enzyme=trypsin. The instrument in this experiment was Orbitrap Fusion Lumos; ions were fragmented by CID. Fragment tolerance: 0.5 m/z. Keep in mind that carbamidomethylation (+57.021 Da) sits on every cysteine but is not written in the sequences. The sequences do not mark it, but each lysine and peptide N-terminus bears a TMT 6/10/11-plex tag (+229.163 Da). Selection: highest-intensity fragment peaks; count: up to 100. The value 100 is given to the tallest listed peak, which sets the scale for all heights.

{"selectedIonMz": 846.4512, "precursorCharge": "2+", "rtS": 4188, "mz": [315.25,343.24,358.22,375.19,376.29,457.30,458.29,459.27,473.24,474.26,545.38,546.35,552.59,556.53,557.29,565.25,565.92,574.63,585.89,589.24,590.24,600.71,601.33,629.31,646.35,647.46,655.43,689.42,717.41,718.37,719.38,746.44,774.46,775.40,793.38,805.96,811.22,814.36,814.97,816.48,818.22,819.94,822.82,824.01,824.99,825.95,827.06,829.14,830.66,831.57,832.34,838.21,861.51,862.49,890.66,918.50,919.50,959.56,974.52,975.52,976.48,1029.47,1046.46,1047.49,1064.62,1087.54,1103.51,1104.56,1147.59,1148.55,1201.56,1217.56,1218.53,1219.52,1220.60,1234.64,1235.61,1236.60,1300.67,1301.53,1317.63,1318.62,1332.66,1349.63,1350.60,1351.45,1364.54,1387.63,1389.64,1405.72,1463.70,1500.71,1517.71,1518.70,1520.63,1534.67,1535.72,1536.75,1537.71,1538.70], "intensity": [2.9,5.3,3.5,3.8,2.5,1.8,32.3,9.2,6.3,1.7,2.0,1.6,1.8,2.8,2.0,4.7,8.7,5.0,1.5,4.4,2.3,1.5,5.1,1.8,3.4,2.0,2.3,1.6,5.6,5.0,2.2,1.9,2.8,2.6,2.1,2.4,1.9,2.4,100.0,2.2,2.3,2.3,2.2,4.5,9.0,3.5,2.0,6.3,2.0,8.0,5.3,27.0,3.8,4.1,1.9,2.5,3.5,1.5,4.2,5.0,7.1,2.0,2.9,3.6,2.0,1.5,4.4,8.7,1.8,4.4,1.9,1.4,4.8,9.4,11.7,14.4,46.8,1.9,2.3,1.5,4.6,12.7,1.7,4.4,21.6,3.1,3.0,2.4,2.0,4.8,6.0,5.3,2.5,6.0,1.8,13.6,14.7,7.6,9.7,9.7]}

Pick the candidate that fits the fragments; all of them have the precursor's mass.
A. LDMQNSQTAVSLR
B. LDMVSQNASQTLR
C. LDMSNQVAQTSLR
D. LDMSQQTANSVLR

Answer: A

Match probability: 0.99
Assigned peaks: 458.29 b_2+, 1234.64 y_11+, 459.27 b_2+ iso1, 831.57 b_5+, 717.41 b_4+, 1500.71 b_12-NH3+, 343.24 b_1+, 975.52 y_9+, 1218.53 b_9+, 1317.63 b_10+, 1349.63 y_12+, 1103.51 y_10+, 589.24 b_3+, 375.19 y_3+, 861.51 y_8+, 358.22 y_3-NH3+, 646.35 y_6+, 315.25 a_1+, 1046.46 b_7+, 774.46 y_7+, 1517.71 b_12+, 918.50 b_6+, 814.36 b_5-NH3+, 1387.63 b_11-NH3+, 1300.67 b_10-NH3+, 545.38 y_5+, 1147.59 b_8+, 1301.53 b_10-NH3+ iso1